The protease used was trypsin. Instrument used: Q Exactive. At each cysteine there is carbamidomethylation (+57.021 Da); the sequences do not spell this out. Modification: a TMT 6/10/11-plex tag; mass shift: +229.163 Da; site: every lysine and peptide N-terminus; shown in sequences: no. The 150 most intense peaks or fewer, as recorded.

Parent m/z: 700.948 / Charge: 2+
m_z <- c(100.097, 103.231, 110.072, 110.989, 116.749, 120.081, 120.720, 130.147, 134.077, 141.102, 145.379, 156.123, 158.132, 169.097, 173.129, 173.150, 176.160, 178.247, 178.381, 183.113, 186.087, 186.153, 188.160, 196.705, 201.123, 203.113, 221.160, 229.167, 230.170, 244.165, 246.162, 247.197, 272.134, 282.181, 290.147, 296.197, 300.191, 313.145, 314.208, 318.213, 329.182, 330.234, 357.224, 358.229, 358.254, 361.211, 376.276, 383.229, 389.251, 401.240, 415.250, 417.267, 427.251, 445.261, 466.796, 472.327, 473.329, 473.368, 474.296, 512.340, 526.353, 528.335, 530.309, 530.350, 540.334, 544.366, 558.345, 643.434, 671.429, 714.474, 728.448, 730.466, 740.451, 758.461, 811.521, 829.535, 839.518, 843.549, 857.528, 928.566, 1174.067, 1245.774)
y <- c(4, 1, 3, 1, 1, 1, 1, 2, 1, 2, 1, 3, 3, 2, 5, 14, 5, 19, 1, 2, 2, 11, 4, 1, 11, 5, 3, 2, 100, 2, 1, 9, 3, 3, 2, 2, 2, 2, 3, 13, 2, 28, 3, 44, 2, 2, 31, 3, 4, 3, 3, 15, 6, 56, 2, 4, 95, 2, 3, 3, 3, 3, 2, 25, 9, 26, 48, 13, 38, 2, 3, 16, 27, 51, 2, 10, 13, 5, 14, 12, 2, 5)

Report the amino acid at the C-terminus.
Lysine (K)

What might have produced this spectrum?
- QSLLSVAPK [secure]

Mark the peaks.
y1+ (376.276) | y2+ (473.329) | y3+ (544.366) | y4+ (643.434) | y5+ (730.466) | y6+ (843.549) | b1+ (358.229) | b2+ (445.261) | b3+ (558.345) | b4+ (671.429) | b5+ (758.461) | b6+ (857.528) | b7+ (928.566) | y3-H2O+ (526.353) | y5-NH3++ (357.224) | b2-H2O+ (427.251) | b3-H2O+ (540.334) | b5-H2O+ (740.451) | b6-H2O+ (839.518) | a1+ (330.234) | a2+ (417.267) | a3+ (530.350) | a6+ (829.535) | internal-AP-CO (141.102) | internal-AP (169.097) | internal-SL-CO (173.129) | internal-SL-H2O (183.113) | internal-SL (201.123) | internal-LSV-H2O (282.181) | internal-SLL-H2O (296.197) | internal-LSV (300.191) | internal-SLL (314.208) | internal-SLLS (401.240) | tag ion (230.170) | tag reporter (130.147)